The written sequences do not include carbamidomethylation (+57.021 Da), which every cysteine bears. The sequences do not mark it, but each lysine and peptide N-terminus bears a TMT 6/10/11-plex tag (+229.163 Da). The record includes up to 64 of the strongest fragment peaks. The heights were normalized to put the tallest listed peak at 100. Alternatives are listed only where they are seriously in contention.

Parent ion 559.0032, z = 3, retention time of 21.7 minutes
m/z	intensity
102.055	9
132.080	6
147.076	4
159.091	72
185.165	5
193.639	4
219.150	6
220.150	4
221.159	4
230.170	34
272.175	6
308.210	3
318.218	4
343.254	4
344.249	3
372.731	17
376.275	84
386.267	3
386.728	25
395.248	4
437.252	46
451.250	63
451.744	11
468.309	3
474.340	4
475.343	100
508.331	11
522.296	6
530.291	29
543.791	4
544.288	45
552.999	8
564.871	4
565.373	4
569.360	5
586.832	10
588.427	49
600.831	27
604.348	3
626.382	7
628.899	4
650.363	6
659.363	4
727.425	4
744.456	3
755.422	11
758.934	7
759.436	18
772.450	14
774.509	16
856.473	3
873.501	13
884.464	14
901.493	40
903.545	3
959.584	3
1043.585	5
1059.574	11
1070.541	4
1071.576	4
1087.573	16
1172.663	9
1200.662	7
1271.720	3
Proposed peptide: RVTGEEWLVK (0.99)
PTMs: only the fixed ones
Elemental formula: C71[13C]8H129N17[15N]2O20
Precursor error: +0.4 ppm
Explained intensity: 75%
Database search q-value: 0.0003
Neutral mass: 1673.988 Da
Order taken from the database: V2-E5
Assignments:
| m/z | ion |
|---|---|
| 102.055 | imm E |
| 159.091 | imm W |
| 193.639 | b1^2 |
| 230.170 | whole tag |
| 376.275 | y1 |
| 386.267 | b1 |
| 386.728 | b5^2 |
| 451.250 | b6^2 |
| 468.309 | b2-17 |
| 475.343 | y2 |
| 544.288 | b7^2 |
| 552.999 | parent-18^3 |
| 569.360 | b3-17 |
| 586.832 | y8-18^2 |
| 588.427 | y3 |
| 600.831 | b8^2 |
| 626.382 | b4-17 |
| 650.363 | b9^2 |
| 744.456 | a5 |
| 755.422 | b5-17 |
| 772.450 | b5 |
| 774.509 | y4 |
| 873.501 | a6 |
| 884.464 | b6-17 |
| 901.493 | b6 |
| 903.545 | y5 |
| 1059.574 | a7 |
| 1070.541 | b7-17 |
| 1087.573 | b7 |
| 1172.663 | a8 |
| 1200.662 | b8 |
| 1271.720 | y9-18 |

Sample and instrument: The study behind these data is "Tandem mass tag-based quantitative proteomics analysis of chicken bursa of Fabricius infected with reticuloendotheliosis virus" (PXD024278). The sample analysed here came from Gallus gallus. The sample: strain: specific-pathogen-free chicken; material: bursa of Fabricius; fraction: 5. Digestion protease: trypsin. The mass spectrometer used was Q Exactive Plus, with HCD as the fragmentation method.